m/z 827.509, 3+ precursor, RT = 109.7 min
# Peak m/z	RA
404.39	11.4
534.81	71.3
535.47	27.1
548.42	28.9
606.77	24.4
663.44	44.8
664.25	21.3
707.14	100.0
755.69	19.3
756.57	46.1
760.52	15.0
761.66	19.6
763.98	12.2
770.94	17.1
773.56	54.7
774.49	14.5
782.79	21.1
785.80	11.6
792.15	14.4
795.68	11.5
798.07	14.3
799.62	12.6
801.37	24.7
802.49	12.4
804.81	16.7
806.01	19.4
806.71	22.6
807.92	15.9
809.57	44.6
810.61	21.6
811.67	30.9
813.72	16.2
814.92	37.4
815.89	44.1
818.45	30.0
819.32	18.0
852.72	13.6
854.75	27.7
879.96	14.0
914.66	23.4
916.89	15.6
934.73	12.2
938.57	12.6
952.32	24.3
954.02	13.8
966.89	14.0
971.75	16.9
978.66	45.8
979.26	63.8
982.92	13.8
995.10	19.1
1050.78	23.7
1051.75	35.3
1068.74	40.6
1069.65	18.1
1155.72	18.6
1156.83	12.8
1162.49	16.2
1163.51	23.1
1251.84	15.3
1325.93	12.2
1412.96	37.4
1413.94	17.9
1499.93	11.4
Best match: [TMTpro]-K[TMTpro]QLSFISPPTPQPK[TMTpro], near certain
Modifications: a TMTpro tag on the N-terminus, a TMTpro tag on K1 and a TMTpro tag on K14
Elemental formula: C97[13C]21H193N21[15N]6O29
Monoisotopic mass: 2479.4984 Da
Explained intensity: 41%
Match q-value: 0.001
Protein: U4/U6 small nuclear ribonucleoprotein Prp3 (PRPF3, O43395)
Residues: 158-171
Organism: Homo sapiens
Precursor neutral mass: 2479.505 Da
Fragment annotation: 534.81 [y(7)++], 548.42 [y(2)], 663.44 [b(6)++], 707.14 [b(7)++], 755.69 [b(8)++], 756.57 [y(4)-NH3], 773.56 [y(4)], 774.49 [y(4) M+1], 854.75 [b(10)++], 971.75 [y(6)], 978.66 [b(3)], 1068.74 [y(7)], 1069.65 [y(7) M+1], 1155.72 [y(8)], 1156.83 [y(8) M+1], 1251.84 [y(9)-NH3], 1325.93 [b(6)], 1412.96 [b(7)], 1413.94 [b(7) M+1]

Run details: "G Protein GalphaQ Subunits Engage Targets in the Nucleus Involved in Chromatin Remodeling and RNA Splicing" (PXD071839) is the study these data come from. This sample is of Homo sapiens origin. Biotin labeling (500 µM, 1 h), streptavidin pulldown, on-bead trypsin digestion, TMT10plex labeling, high-pH reversed-phase fractionation into 8 fractions; nano-LC C18 on Orbitrap Fusion with multinotch SPS-MS3; Proteome Discoverer 2.4. Sample details: strain: HEK293A; material: cells; extract: streptavidin pulldown of biotinylated proteins; multiplexed conditions: Galphaq(Q209L)-TurboID, Galphaq(wild type)-TurboID, TurboID-CaaX control. Enzyme: trypsin. How were the spectra acquired? On Orbitrap Fusion, using CID. Low-resolution MS/MS; allow 0.5 m/z on fragment masses.